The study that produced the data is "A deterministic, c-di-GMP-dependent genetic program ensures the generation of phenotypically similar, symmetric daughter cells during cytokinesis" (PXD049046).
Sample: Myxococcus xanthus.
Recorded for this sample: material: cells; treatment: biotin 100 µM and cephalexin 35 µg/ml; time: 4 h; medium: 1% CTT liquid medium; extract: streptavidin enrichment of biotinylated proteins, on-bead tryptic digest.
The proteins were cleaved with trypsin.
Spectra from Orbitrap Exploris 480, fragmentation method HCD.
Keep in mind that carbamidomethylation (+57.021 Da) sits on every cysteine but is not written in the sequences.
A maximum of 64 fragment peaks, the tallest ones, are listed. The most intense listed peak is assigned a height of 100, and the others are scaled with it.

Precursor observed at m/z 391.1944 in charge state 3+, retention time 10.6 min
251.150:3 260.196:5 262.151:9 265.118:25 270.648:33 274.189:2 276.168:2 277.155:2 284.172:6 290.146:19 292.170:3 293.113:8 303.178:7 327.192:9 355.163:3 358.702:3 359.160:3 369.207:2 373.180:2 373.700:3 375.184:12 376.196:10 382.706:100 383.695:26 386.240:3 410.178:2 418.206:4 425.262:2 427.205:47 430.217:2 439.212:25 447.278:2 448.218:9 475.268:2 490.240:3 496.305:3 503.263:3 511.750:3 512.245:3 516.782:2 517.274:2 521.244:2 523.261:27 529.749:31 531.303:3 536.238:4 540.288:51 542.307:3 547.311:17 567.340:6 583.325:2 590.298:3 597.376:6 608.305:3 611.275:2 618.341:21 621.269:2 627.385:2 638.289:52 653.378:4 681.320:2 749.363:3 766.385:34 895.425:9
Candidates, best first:
  IYEKDFNSR (firm)
PTMs: none; Elemental formula: C52H78N14O17; Error: -4.7 ppm; Explained intensity: 36%; Bonds covered: 7 of 8; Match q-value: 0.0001; Residues the ladder does not order: S8-R9
Fragment annotation: 638.289 -> y5, 766.385 -> y6, 529.749 -> y8++, 523.261 -> y4, 383.695 -> y6++, 439.212 -> y7-H2O++, 375.184 -> y6-NH3++, 376.196 -> y3, 448.218 -> y7++, 895.425 -> y7, 262.151 -> y2, 536.238 -> int. YEKD, 749.363 -> y6-NH3, 277.155 -> b2, 621.269 -> y5-NH3